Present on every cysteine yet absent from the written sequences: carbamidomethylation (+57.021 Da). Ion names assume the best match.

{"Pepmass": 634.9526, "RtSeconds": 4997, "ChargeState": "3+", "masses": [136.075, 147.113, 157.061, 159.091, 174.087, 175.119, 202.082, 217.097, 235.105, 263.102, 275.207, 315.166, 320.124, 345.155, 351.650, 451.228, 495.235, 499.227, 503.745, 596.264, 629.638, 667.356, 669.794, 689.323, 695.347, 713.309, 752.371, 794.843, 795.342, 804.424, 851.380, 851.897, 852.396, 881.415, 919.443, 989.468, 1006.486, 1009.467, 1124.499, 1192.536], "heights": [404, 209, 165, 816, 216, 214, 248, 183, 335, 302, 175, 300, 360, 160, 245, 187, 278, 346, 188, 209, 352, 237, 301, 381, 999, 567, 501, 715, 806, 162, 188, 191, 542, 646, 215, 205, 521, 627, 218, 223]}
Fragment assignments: 795.34 (y12(2+)+i); 794.84 (y12(2+)); 713.31 (y11(2+)); 852.40 (y6); 136.08 (imm(Y)); 689.32 (y5); 669.79 (y10(2+)); 315.17 (b3); 495.24 (y7(2+)); 202.08 (b2); 174.09 (a2); 175.12 (y1); 596.26 (y9(2+)); 989.47 (y7); 851.38 (y13(2+)); 451.23 (y3)
Proposed sequence: NSLYSFSDHYTHFER (0.99)
Protein match: Coiled-coil domain-containing protein 82 (CCDC82, Q8N4S0) | Residues: 328-342 | Protein's organism: Homo sapiens

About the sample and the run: Species sampled: Homo sapiens. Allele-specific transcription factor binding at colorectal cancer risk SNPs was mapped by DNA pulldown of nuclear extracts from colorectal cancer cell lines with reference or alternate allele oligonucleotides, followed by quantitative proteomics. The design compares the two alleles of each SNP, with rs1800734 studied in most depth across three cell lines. Sample conditions: strain: LoVo. Ions fragmented via HCD.